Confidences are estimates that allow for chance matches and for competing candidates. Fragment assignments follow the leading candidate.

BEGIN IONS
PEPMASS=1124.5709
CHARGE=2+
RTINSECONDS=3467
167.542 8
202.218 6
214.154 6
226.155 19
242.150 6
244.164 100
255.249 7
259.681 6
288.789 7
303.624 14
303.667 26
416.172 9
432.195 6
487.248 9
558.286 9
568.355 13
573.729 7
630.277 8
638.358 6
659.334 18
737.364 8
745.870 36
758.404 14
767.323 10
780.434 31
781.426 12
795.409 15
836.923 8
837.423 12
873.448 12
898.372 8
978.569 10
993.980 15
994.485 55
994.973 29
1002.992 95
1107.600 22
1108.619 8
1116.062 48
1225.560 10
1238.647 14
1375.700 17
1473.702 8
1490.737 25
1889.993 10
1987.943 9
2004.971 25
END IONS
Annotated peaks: y2 (244.16); y4 (487.25); y5 (558.29); y6 (659.33); y7 (758.40); b2 (242.15); b5 (568.36); b7 (780.43); b9 (978.57); b10 (1107.60); b11 (1238.65); b12 (1375.70); b13 (1490.74); b13++ (745.87); b14++ (795.41); b18 (2004.97); b18++ (1002.99); y2-H2O (226.16); b13-NH3 (1473.70); b13-NH3++ (737.36); b15-H2O++ (836.92); b15-NH3++ (837.42); b18-NH3 (1987.94); b18-H2O++ (993.98); b18-NH3++ (994.49); a2 (214.15); precursor-NH3++ (1116.06)
Proposed sequence: QLVARPDVVEMHDVTAQDPK
Assignment confidence: very high, 99%
Modified residues: none; Calculated monoisotopic mass: 2247.1318 Da; Precursor mass error: -2.0 ppm; Intensity explained: 76%; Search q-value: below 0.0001; From protein: Splicing factor 3B subunit 2 (SF3B2, Q13435); Taxon: Homo sapiens; Residues the ladder does not order: Q1-L2, V3-R5, P6-D7, Q17-D18, P19-K20

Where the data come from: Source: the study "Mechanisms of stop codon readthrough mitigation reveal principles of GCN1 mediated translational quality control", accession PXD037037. Organisms in this study: Caenorhabditis elegans and Homo sapiens. Protein digestion was performed with trypsin. Instrument used: Q Exactive HF. Fragmentation used: HCD.